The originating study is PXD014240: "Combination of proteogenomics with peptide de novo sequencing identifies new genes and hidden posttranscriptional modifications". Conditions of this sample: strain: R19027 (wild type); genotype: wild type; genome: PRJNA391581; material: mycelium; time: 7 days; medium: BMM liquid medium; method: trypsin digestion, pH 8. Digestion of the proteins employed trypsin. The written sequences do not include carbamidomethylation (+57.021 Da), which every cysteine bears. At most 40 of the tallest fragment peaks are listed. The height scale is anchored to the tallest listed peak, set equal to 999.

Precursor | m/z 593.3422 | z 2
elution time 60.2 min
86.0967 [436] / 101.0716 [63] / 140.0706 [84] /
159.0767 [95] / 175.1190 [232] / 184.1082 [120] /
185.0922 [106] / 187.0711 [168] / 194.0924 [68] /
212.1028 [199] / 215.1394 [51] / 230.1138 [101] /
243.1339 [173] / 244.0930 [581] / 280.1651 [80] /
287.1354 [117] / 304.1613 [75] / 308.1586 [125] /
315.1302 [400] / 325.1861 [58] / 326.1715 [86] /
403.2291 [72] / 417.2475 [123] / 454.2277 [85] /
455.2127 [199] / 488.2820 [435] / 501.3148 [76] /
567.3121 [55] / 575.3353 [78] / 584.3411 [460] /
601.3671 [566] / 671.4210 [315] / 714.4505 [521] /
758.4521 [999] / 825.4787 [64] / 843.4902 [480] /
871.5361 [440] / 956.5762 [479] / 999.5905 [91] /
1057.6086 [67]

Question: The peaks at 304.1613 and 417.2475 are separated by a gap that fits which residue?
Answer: For a gap of 113.0862, the match is leucine or isoleucine (L/I), with residue mass 113.0841.

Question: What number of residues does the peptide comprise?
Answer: 10 residues.

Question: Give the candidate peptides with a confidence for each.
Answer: QTLELLAIER
Probability correct: 0.90
Competing matches: none

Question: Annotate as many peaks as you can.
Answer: L/I immonium (86.0967), a1 (101.0716), y1 (175.1190), b2-H2O (212.1028), int. TL (215.1394), b2 (230.1138), int. LE (243.1339), y2-NH3 (287.1354), y2 (304.1613), b3-H2O (325.1861), b3-NH3 (326.1715), y3 (417.2475), b4-H2O (454.2277), b4-NH3 (455.2127), y4 (488.2820), b5-H2O (567.3121), precursor-H2O^2 (584.3411), y5 (601.3671), y6 (714.4505), y7-H2O (825.4787), y7 (843.4902), y8 (956.5762)

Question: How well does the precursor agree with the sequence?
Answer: The m/z should be 593.3455 in theory, so the error is -5.6 ppm.

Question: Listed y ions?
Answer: y1, y2, y3, y4, y5, y6, y7 and y8.